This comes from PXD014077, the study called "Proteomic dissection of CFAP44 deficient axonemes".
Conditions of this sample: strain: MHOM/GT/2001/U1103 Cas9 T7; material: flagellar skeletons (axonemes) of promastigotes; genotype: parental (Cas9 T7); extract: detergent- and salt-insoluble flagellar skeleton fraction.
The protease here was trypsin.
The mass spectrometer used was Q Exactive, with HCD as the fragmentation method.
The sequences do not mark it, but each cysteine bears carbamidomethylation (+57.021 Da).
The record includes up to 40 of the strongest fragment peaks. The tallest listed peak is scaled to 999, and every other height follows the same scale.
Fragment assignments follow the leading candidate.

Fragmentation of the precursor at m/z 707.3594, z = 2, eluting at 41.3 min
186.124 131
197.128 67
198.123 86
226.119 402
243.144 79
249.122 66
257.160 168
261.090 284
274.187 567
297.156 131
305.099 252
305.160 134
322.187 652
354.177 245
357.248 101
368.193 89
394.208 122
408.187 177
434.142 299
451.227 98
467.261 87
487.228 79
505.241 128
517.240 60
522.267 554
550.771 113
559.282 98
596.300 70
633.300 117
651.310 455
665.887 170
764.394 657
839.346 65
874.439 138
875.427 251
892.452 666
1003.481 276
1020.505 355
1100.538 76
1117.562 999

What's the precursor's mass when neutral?
1412.704 Da, the result of (m/z minus 1.00728) times 2.

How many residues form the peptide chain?
Number of residues: 12.

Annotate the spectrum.
322.187,y2
451.227,y3
651.310,y5
764.394,y6
1020.505,y8
1117.562,y9
559.282,y9^2
297.156,b3
394.208,b4
522.267,b5
892.452,b8
305.160,y2-NH3
1003.481,y8-NH3
1100.538,y9-NH3
550.771,y9-NH3^2
505.241,b5-NH3
633.300,b6-NH3
874.439,b8-H2O
875.427,b8-NH3
186.124,internal-GK
198.123,internal-PQ-CO
226.119,internal-PQ
354.177,internal-PQQ
467.261,internal-PQQL
596.300,internal-PQQLE

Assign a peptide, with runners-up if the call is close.
[Gln->pyro-Glu]-QGKPQQLEAEFR
Assignment confidence: 99%